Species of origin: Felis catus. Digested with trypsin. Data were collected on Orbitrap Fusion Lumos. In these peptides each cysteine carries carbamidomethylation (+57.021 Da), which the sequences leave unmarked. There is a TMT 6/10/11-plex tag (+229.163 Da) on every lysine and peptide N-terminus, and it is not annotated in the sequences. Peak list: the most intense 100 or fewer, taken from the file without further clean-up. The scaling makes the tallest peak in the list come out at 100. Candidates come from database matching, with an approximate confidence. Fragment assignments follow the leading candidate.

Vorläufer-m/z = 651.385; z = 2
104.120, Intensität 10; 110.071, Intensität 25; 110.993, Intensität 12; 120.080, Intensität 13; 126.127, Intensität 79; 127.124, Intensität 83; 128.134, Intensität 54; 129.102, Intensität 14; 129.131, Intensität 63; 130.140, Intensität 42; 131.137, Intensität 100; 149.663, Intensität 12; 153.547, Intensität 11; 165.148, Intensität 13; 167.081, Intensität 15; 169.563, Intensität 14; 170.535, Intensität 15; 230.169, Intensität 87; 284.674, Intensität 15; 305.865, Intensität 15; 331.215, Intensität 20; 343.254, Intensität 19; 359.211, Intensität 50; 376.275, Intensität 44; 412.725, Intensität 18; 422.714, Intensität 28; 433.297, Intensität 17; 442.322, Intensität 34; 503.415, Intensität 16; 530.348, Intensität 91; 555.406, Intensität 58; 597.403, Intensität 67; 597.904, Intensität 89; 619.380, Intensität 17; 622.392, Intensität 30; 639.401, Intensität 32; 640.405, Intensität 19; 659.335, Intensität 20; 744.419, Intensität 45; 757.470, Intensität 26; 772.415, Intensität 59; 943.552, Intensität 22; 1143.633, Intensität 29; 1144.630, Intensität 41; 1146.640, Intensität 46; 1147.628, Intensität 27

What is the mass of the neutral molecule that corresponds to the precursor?
1300.755 Da, the result of (m/z minus 1.00728) times 2.

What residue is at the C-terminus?
Lysine, i.e. K.

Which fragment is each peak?
376.275  y1
433.297  y2
530.348  y3
757.470  y6
943.552  y7
359.211  b1
659.335  b4
772.415  b5
331.215  a1
744.419  a5
230.169  cleaved tag
126.127  reporter ion
127.124  reporter ion
128.134  reporter ion
129.131  reporter ion
130.140  reporter ion
131.137  reporter ion

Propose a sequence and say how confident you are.
EWGGLPGK
Match confidence: almost certain